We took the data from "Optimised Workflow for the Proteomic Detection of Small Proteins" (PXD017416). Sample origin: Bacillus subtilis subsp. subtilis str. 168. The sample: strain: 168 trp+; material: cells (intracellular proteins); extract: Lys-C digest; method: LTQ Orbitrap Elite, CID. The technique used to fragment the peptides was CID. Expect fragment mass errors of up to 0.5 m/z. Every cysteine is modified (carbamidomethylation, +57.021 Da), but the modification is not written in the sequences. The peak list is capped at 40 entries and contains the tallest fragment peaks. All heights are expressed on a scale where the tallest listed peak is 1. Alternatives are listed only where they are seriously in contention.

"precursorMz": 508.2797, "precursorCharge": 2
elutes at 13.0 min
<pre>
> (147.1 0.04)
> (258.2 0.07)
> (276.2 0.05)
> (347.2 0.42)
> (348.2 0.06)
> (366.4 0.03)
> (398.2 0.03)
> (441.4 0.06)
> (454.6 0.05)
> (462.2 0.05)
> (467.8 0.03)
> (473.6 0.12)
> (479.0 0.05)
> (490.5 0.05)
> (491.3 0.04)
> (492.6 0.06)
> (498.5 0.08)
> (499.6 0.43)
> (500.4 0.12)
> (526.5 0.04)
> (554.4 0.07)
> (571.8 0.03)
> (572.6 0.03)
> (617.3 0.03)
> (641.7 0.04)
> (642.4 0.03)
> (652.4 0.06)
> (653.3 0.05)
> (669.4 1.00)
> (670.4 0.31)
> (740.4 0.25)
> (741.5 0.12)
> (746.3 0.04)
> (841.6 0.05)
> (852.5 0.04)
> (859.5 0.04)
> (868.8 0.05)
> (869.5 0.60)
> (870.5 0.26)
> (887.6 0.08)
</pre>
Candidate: RLGNLDAEK
Confidence in the match: 0.99
Calculated monoisotopic mass: 1014.5458 Da; Mass error: -0.9 ppm; Share of listed intensity explained: 77%; Bond coverage: 6 of 8; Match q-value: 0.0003; Organism: Bacillus subtilis; Stretches of unproven order: L2-N4
Ion assignments: 147.1 is y1 | 276.2 is y2 | 347.2 is y3 | 462.2 is y4 | 859.5 is y8 | 441.4 is b4 | 554.4 is b5 | 669.4 is b6 | 740.4 is b7 | 869.5 is b8 | 258.2 is y2-18 | 652.4 is b6-17 | 852.5 is b8-17 | 526.5 is a5 | 499.6 is prec-18^2 | 670.4 is b6 iso1 | 741.5 is b7 iso1 | 870.5 is b8 iso1